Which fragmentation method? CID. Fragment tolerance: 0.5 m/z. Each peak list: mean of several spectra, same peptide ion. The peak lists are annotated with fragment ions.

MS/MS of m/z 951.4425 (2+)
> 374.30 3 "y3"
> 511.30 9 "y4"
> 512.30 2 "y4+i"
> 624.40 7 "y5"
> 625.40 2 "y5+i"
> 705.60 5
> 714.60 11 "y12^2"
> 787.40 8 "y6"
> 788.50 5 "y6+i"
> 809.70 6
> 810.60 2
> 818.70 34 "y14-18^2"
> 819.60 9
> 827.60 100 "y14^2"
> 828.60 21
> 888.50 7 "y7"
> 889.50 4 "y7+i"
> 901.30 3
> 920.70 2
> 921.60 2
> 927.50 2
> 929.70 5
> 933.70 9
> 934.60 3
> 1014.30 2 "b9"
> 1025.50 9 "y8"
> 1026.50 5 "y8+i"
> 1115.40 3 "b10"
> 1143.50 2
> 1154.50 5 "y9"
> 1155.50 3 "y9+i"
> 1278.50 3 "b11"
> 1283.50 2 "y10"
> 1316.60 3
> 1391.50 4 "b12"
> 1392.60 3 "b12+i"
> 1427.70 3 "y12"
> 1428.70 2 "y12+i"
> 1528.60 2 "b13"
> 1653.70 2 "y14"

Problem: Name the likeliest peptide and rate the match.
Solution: TFPEGSEEHTYLHAQR (99%)

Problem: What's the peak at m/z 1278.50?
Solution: The identity of the m/z 1278.50 peak is b11: the first 11 residues (TFPEGSEEHTY), charge 1+.

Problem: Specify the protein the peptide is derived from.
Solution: Pyruvate dehydrogenase E1 component (aceE, P0AFG8), residues 441 to 456.

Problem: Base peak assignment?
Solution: m/z: 827.60 | Ion: y14^2 | Description: the last 14 residues (PEGSEEHTYLHAQR), charge 2+

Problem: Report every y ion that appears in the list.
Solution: y3, y4, y5, y6, y7, y8, y9, y10, y12 and y14.